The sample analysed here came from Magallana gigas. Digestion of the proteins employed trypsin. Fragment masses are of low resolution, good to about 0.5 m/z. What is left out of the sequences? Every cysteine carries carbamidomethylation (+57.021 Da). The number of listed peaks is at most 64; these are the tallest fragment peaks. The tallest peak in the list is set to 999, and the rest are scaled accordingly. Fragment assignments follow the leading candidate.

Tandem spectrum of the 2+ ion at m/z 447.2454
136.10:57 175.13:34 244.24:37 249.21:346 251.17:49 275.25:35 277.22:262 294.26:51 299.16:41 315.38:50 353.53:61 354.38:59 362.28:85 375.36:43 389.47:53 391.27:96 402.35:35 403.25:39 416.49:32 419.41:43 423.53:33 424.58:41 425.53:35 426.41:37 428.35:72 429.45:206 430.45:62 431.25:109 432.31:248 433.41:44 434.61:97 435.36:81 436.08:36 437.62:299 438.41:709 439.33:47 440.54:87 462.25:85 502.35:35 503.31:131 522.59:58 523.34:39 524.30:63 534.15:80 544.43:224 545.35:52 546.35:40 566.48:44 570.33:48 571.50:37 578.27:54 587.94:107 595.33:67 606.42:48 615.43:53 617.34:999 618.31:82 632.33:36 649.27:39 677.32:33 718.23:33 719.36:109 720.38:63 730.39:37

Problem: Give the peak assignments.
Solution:
  175.13 y1
  249.21 a2
  277.22 b2
  375.36 y3
  391.27 b3
  432.31 y4
  433.41 y4 isotope
  438.41 p-H2O++
  462.25 b4
  503.31 y5
  617.34 y6
  618.31 y6 isotope
  719.36 b7
  720.38 b7 isotope
  730.39 y7

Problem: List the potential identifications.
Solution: YLNAGTVR
Assignment confidence: firm
Not ruled out: none found